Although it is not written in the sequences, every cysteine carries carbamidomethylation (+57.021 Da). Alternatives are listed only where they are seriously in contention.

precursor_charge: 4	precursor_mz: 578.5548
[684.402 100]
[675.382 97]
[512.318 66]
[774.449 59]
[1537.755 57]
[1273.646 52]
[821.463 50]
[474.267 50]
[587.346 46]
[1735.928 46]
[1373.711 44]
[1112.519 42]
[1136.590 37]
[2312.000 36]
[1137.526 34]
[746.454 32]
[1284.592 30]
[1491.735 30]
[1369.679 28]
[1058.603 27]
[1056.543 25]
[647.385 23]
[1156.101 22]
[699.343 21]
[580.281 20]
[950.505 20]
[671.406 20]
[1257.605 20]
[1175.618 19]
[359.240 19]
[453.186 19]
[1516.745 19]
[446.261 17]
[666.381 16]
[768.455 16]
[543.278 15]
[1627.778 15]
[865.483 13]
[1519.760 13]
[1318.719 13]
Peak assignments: 359.240 y3+, 474.267 y4+, 587.346 y5+, 684.402 y6+, 821.463 y7+, 950.505 y8+, 1136.590 y9+, 1273.646 y10+, 1537.755 y12+, 512.318 b4+, 675.382 b5+, 774.449 b6+, 1175.618 b9+, 543.278 b12+++, 647.385 a5+, 746.454 a6+, 1156.101 precursor++, 453.186 int. HWE
Peptide: RLLEYVYTHWEHPLDALR
Chance of being right: 0.99
Calculated mass: 2310.1909 Da | Precursor error: -0.4 ppm | Share of listed intensity explained: 59% | Bond coverage: 11 of 17 | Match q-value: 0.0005 | Protein: tRNA (32-2'-O)-methyltransferase regulator THADA (Thada, A8C756) | Taxon: Mus musculus | Precursor neutral mass: 2310.190 Da

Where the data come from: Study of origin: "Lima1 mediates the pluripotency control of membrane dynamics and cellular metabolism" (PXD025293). Sample organism: Mus musculus. Conditions of this sample: treatment: proximity-dependent biotinylation of Lima1 interactors; extract: anti-biotin antibody enrichment of biotinylated peptides. Peptides were generated by digestion with trypsin. These spectra were measured on timsTOF Pro. Processing: isotope clusters collapsed and converted to charge 1; other peaks left as measured.